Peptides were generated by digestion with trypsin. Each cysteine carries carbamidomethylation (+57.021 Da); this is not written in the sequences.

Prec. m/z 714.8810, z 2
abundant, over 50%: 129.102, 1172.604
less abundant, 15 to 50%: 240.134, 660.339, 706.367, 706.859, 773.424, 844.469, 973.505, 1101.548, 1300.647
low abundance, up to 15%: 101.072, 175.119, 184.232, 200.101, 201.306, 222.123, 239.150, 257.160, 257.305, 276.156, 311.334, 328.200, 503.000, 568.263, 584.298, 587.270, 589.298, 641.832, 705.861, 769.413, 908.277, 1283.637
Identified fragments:
mz,ion
175.12,y1 +R
589.30,y5
660.34,y6 +A
773.42,y7 +I
844.47,y8 +A
973.51,y9 +E
1101.55,y10 +Q
1172.60,y11 +A
1300.65,y12 +Q
257.16,b2 +KQ
328.20,b3 +A
769.41,b7
1283.64,y12-NH3
641.83,y12-H2O++
239.15,b2-H2O
240.13,b2-NH3
568.26,b5-NH3
706.37,precursor-NH3++
200.10,internal QA
101.07,Q immonium
Ranked matches:
1. KQAQEAIANQATR	very high, 99%
Elemental formula: C58H101N21O21
Monoisotopic mass: 1427.7481 Da
Share of listed intensity explained: 72%
Cleavages seen: 9 of 12
Neutral mass: 1427.747 Da